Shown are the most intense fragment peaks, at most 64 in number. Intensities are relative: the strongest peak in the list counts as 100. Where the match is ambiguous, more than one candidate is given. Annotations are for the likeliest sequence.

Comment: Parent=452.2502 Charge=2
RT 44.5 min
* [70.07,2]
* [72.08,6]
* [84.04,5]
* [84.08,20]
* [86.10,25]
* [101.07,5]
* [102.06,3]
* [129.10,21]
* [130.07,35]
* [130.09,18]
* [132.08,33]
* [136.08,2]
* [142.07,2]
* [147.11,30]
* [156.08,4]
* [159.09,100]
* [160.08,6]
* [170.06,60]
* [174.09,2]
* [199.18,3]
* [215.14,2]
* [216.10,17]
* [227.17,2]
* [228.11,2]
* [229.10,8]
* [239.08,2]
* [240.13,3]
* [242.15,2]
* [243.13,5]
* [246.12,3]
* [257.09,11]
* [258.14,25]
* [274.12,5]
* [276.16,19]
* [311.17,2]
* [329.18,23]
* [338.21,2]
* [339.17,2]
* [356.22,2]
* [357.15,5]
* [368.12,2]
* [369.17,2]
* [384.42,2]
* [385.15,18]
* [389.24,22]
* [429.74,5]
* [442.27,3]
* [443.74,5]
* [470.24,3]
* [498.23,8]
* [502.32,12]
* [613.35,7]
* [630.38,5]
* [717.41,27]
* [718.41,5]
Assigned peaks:
147.11  y1
276.16  y2
389.24  y3
502.32  y4
630.38  y5
717.41  y6
274.12  b2
129.10  y1-18
130.09  y1-17
258.14  y2-18
613.35  y5-17
385.15  b3-17
498.23  b4-17
246.12  a2
443.74  prec-17(2+)
199.18  internal-LL-28
215.14  internal-LE-28
216.10  internal-SQ
227.17  internal-LL
242.15  internal-QL
243.13  internal-LE
329.18  internal-SQL
338.21  internal-LLE-18
356.22  internal-LLE
442.27  internal-SQLL
84.04  E-18 immonium
84.08  K-17 immonium
86.10  L/I immonium
101.07  Q immonium
102.06  E immonium
159.09  W immonium
Leading candidate: WSQLLEK
Posterior probability: 0.99
Not ruled out: none found
PTMs: none | Chemical formula: C42H66N10O12 | Theoretical neutral mass: 902.4862 Da | Error: -0.4 ppm | Matched intensity: 69% | Bonds covered: 6 of 6 | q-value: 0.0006 | Measured neutral mass: 902.486 Da

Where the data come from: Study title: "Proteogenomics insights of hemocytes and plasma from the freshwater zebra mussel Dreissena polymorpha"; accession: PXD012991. The sample material stems from Dreissena polymorpha. Proteins were proteolysed with trypsin. The mass spectrometer used for acquisition was Q Exactive.